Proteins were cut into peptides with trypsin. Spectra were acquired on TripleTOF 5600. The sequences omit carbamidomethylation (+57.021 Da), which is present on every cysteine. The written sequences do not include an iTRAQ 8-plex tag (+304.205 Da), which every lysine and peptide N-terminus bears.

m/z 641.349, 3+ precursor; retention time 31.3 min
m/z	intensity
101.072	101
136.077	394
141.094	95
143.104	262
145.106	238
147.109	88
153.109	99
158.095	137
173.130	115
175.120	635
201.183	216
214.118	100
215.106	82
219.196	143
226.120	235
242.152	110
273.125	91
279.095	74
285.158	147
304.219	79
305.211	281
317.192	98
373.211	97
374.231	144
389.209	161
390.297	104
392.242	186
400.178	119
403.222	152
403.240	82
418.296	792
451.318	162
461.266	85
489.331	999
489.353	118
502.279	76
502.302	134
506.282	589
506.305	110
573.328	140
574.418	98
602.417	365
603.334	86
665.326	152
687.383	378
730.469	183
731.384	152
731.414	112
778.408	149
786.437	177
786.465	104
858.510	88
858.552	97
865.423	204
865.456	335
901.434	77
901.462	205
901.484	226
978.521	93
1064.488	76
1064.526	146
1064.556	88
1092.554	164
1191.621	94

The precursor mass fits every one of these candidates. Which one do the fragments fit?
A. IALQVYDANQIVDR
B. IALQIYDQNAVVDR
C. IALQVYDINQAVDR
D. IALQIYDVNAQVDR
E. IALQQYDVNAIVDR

IALQQYDVNAIVDR, listed as E. The counts of b and y ions that match are 7 for A, 6 for B, 6 for C, 6 for D and 13 for E.

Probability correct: 0.99
Peak assignments: 489.33 = b2+, 418.30 = b1+, 175.12 = y1+, 136.08 = immonium Y, 687.38 = y6+, 602.42 = b3+, 305.21 = tag ion, 901.48 = y8+, 730.47 = b4+, 786.44 = y7+, 389.21 = y3+, 285.16 = int VNA, 1064.53 = y9+, 573.33 = y5+, 158.10 = y1-NH3+, 502.30 = y4+, 390.30 = a1+, 101.07 = immonium Q, 214.12 = int VN, 574.42 = a3+, 858.55 = b5+, 273.13 = y2-NH3+, 279.10 = int YD